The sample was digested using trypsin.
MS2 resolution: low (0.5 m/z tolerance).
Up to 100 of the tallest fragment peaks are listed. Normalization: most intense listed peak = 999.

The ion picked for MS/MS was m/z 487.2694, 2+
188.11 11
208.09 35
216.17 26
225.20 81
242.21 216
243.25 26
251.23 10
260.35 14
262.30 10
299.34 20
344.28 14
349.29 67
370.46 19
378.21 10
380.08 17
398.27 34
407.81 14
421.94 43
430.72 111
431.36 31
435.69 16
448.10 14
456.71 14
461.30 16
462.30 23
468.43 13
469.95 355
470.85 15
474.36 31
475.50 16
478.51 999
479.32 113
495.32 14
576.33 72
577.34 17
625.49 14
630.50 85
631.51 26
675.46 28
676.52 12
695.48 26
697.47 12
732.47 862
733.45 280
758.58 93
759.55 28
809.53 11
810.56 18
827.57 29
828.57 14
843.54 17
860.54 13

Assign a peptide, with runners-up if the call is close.
LQGVNISDK
Estimated probability: 0.99

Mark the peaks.
349.29: y3; 462.30: y4; 576.33: y5; 675.46: y6; 732.47: y7; 430.72: y8²⁺; 242.21: b2; 398.27: b4; 827.57: b8; 421.94: y8-H2O²⁺; 225.20: b2-NH3; 695.48: b7-NH3; 478.51: parent-H2O²⁺; 577.34: y5 13C; 676.52: y6 13C; 733.45: y7 13C; 828.57: b8 13C

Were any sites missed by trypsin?
No.

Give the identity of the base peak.
Peak m/z 478.51 -> parent-H2O²⁺: the whole peptide after loss of water.

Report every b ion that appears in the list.
b2, b4 and b8.